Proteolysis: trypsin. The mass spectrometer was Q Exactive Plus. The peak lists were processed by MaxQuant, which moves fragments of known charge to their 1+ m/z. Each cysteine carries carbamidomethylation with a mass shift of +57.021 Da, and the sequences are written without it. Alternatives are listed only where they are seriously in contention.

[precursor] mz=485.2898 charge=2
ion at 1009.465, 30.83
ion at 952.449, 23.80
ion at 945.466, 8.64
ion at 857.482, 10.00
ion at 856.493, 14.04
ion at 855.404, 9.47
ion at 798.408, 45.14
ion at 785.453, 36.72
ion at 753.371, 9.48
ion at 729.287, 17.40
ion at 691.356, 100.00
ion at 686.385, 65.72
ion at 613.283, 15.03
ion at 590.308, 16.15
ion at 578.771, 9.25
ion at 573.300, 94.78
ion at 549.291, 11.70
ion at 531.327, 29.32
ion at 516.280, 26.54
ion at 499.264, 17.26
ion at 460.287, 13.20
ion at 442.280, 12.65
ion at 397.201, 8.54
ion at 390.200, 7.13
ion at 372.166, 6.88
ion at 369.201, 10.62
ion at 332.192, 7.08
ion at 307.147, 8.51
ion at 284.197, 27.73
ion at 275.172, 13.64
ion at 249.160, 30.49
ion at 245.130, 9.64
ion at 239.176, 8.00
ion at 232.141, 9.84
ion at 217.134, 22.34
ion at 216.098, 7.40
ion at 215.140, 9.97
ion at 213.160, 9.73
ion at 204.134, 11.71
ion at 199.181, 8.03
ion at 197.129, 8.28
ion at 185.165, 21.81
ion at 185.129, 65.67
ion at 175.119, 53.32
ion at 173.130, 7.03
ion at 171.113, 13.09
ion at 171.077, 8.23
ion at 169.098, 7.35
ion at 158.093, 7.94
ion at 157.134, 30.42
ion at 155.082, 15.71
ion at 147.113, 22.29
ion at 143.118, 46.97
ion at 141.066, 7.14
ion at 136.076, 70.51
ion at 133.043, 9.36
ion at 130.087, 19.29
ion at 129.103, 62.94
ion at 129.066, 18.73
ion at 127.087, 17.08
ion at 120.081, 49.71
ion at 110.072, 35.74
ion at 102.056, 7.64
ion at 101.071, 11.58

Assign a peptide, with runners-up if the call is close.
{"IAVLGPSGAGK": "99%"}

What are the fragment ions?
573.300 y7
686.385 y8
185.129 b2
129.103 y1-H2O
785.453 y9
157.134 a2
284.197 b3
516.280 y6
147.113 y1
130.087 y1-NH3
856.493 y10
275.172 y3
204.134 y2
216.098 internal SGA
332.192 y4

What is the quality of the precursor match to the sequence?
Error in ppm: -0.4 (calculated m/z 485.2900).